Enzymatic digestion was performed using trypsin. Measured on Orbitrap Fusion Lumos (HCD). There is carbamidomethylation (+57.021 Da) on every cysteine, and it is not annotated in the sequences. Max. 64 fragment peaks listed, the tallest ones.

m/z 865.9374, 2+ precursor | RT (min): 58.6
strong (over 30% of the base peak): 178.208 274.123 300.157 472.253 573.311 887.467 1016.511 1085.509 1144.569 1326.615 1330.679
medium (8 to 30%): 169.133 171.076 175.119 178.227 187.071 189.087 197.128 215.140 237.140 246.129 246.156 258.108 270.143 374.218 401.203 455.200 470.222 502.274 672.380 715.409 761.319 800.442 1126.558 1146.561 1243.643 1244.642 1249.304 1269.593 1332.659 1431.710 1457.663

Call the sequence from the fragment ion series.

The precursor m/z of 865.9374 at charge 2+ translates to a neutral mass of 1729.860 Da.

Take water plus a proton (19.018) as the start and read the y series from the C-terminus:
y1 175.119: +156.101 = R
y2 246.156: +71.037 = A
y3 374.218: +128.062 = Q
y4 502.274: +128.056 = Q
y5 573.311: +71.037 = A
y6 672.380: +99.069 = V
y7 800.442: +128.062 = Q
y8 887.467: +87.025 = S
y9 1016.511: +129.044 = E
y10 1144.569: +128.058 = Q
y11 1243.643: +99.074 = V
y12 1330.679: +87.036 = S
y13 1431.710: +101.031 = T
The gap from the last y ion to the whole peptide (MH+) is 299.16, which corresponds to a gap that fits L/I + W (order open)

b ladder, read from the N-terminal end, beginning with a proton (1.007):
b? 187.071: +186.064 = a gap that fits W, or A + D, or E + G (order open)
b? 300.157: +113.086 = L/I
b? 401.203: +101.046 = T

These steps get as far as <186.064>LTSVQESQVAQQAR, leaving the gaps open. Read L as L or I.

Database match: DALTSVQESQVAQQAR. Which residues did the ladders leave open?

DA accounts for the 186.064 gap (calc. 186.064).
The whole peptide comes to 1729.859 Da, against 1729.860 measured.

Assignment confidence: confident
Assignments: y_1 = 175.119; y_2 = 246.156; y_3 = 374.218; y_4 = 502.274; y_5 = 573.311; y_6 = 672.380; y_7 = 800.442; y_8 = 887.467; y_9 = 1016.511; y_10 = 1144.569; y_11 = 1243.643; y_12 = 1330.679; y_13 = 1431.710; b_2 = 187.071; b_3 = 300.157; b_4 = 401.203; y_10-H2O = 1126.558; b_5-H2O = 470.222; internal TS-H2O = 171.076; internal TS = 189.087; internal LT-H2O = 197.128; internal LT = 215.140; internal QE = 258.108; y_11 isotope = 1244.642
Another precursor seems to contribute: LCMGPSPNLCEPNNK (2+), giving b_2 = 274.123; y_4 = 472.253; y_9 = 1085.509; y_11 = 1269.593; y_12 = 1326.615